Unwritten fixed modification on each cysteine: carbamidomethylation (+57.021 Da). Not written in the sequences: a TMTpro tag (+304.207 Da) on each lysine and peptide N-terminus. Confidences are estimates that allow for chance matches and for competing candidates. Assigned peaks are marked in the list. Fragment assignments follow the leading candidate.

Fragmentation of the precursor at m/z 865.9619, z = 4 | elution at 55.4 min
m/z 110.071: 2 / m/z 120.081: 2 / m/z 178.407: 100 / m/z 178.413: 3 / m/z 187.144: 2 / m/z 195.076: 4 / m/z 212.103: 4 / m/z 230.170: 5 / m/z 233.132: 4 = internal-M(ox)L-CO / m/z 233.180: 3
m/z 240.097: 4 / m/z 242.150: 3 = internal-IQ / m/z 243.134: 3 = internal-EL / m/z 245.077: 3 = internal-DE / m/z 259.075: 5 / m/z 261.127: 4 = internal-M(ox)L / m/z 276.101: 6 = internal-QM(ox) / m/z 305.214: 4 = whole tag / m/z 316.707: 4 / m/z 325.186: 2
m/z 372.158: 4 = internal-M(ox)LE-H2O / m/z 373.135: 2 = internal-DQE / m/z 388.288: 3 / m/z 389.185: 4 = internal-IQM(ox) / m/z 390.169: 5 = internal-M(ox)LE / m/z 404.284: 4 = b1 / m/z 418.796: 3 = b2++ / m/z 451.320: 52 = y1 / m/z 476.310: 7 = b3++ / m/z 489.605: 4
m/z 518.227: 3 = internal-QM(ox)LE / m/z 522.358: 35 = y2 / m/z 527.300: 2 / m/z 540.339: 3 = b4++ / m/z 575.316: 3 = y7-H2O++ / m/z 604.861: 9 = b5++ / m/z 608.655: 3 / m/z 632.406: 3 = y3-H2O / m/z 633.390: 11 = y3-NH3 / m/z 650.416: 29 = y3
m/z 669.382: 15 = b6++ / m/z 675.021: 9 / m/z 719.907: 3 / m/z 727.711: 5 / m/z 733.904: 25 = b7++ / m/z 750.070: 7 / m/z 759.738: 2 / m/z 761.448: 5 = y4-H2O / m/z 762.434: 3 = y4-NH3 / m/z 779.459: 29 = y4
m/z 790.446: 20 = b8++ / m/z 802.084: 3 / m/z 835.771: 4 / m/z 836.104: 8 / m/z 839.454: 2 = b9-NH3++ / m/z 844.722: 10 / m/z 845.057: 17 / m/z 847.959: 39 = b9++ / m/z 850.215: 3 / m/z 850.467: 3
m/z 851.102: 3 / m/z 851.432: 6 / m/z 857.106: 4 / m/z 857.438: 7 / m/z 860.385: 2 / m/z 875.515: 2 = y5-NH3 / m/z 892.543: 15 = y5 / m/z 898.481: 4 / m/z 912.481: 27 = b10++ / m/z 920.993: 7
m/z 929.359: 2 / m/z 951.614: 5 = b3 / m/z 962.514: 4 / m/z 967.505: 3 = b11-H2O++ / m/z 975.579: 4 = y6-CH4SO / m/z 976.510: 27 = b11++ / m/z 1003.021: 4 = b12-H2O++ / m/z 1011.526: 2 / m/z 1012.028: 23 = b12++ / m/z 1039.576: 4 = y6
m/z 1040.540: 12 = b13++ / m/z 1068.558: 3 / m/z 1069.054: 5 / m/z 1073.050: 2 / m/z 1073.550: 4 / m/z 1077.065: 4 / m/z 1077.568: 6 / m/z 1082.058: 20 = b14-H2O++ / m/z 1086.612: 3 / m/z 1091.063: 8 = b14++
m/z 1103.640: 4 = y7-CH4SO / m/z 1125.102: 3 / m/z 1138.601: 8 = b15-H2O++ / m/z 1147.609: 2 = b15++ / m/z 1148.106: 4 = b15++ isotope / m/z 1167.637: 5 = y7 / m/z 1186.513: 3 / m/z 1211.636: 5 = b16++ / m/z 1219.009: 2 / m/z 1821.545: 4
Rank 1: VKDQEEELDEQAGTIQM(ox)LEQAK (confidence 99%)
Backbone bonds with an ion: 21 of 21
Order taken from the database: none

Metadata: The sample was prepared from Homo sapiens. The proteins had been digested by trypsin. How were the spectra acquired? On Orbitrap Fusion Lumos, using HCD.